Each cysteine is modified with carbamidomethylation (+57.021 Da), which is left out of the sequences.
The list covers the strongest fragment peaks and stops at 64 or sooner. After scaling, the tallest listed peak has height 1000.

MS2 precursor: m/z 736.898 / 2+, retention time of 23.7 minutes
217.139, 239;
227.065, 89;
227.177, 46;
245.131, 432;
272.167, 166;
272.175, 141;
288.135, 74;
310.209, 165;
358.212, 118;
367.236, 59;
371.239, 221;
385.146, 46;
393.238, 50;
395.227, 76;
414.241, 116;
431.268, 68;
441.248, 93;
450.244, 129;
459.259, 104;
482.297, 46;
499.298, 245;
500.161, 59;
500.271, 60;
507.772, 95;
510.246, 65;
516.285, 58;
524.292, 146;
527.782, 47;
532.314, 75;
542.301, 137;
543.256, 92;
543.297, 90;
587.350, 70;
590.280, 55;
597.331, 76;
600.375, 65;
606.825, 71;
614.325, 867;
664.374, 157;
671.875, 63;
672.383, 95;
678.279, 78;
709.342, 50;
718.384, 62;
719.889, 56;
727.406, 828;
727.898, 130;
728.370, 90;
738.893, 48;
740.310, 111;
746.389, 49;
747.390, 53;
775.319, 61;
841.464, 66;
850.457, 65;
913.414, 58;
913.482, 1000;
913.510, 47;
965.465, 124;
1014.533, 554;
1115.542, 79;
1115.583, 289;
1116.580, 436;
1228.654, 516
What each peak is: 217.139 (a_2) | 227.177 (internal LI) | 245.131 (b_2) | 272.175 (y_2) | 288.135 (internal TW) | 358.212 (b_3) | 371.239 (y_3) | 431.268 (a_4) | 441.248 (b_4-H2O) | 459.259 (b_4) | 499.298 (y_4) | 507.772 (y_8++) | 542.301 (b_5-H2O) | 543.256 (internal WIDQ) | 614.325 (y_5) | 727.406 (y_6) | 727.898 (prec-H2O++) | 728.370 (b_6-H2O) | 746.389 (b_6) | 841.464 (b_7-H2O) | 913.482 (y_7) | 1014.533 (y_8) | 1115.583 (y_9) | 1228.654 (y_10)
Candidates, best first:
  MLITTWIDQVPR (99%)
Calculated monoisotopic mass: 1471.7857 Da; Cleavages seen: 9 of 11; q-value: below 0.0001; Protein: Alpha-N-acetylglucosaminidase (Amuc_1220, B2URG0); Residues: 633-644; Species: Akkermansia muciniphila

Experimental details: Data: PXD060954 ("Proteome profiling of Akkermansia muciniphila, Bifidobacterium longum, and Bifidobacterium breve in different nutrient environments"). Sample source (organism): Akkermansia muciniphila ATCC BAA-835. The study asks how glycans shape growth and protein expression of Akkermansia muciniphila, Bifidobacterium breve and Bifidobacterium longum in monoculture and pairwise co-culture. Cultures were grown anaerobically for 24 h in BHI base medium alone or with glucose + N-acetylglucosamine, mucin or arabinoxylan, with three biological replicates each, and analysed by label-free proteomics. Sample conditions: strain: ATCC BAA-835; treatment: monoculture; medium: BHI base medium; material: cell pellet; time: 24 h. The proteins underwent trypsin digestion. Data were collected on timsTOF Pro.